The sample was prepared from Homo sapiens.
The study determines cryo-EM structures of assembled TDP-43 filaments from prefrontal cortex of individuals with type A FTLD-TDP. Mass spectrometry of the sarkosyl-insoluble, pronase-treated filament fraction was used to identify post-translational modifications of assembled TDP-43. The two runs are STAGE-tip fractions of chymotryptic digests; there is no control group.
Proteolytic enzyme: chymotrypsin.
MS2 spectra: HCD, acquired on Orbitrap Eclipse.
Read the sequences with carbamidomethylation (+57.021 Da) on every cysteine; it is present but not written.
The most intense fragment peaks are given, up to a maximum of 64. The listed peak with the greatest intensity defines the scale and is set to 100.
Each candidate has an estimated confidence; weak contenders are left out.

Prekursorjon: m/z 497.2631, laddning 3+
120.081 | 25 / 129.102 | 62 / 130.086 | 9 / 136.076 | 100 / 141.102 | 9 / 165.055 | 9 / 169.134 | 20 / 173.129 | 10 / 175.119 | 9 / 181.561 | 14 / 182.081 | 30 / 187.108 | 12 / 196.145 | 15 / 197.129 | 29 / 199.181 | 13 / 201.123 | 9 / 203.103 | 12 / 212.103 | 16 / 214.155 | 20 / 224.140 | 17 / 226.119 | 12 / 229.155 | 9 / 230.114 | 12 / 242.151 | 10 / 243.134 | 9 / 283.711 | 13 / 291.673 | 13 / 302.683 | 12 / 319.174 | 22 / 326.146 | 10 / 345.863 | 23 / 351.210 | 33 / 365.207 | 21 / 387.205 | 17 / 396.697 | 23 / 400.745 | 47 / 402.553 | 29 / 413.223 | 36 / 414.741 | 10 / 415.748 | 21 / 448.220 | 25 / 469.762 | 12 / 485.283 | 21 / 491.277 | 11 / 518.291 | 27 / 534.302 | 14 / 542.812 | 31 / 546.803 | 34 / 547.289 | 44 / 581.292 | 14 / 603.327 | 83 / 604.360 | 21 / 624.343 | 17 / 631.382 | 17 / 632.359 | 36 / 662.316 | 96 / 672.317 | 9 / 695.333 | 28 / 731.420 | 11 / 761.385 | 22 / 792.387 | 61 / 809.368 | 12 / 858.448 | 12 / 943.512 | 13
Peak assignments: immonium F 120.081; y1 175.119; y3 319.174; b6²⁺ 365.207; b7²⁺ 414.741; y4 448.220; b4 485.283; y5 547.289; a5 604.360; b5 632.359; y6 662.316; y7 761.385; y8 858.448; b8 943.512
Top candidate: ARKEFPVDVEGSR
Assignment confidence: secure
Modified residues: none; Molecular formula: C64H104N20O21; Explained intensity: 25%; Source protein: Kalirin (KALRN, O60229); Position in protein: 212-224; Organism: Homo sapiens; Observed mass: 1488.767 Da; Termini: one end was not made by the enzyme; Order not shown by the fragments: A1-E4, G11-S12